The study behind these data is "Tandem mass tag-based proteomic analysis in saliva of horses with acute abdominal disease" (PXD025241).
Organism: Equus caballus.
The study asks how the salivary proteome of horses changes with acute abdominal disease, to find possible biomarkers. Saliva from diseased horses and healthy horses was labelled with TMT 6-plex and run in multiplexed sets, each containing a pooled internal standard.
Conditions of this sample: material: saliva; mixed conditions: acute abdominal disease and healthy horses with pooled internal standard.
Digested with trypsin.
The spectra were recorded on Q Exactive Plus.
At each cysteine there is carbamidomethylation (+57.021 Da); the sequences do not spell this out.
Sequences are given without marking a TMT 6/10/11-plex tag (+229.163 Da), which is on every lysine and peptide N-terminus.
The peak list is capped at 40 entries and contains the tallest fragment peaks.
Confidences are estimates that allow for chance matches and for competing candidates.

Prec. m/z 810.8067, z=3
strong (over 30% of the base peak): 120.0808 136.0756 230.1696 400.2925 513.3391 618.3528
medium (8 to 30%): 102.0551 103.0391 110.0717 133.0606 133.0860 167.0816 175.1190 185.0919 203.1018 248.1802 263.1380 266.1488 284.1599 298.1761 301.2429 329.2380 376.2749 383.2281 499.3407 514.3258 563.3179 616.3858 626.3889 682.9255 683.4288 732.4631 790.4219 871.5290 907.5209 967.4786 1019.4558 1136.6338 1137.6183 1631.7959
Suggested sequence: VLKPEPELVYADLGSSVR
Estimated probability: 90%
Bond coverage: 8 of 17; Cleavage: one end was not made by the enzyme; Residues whose order the peaks leave open: L2-K3, P4-E5, P6-E7, Y10-D12, L13-V17
Peak annotations: 230.1696 = cleaved tag | 136.0756 = imm Y | 618.3528 = y6 | 400.2925 = b3(2+) | 513.3391 = b5(2+) | 626.3889 = b7(2+) | 732.4631 = b9(2+) | 683.4288 = b8(2+)+i | 329.2380 = b1 | 682.9255 = b8(2+) | 301.2429 = a1 | 175.1190 = y1 | 967.4786 = y9 | 1631.7959 = y15 | 102.0551 = imm E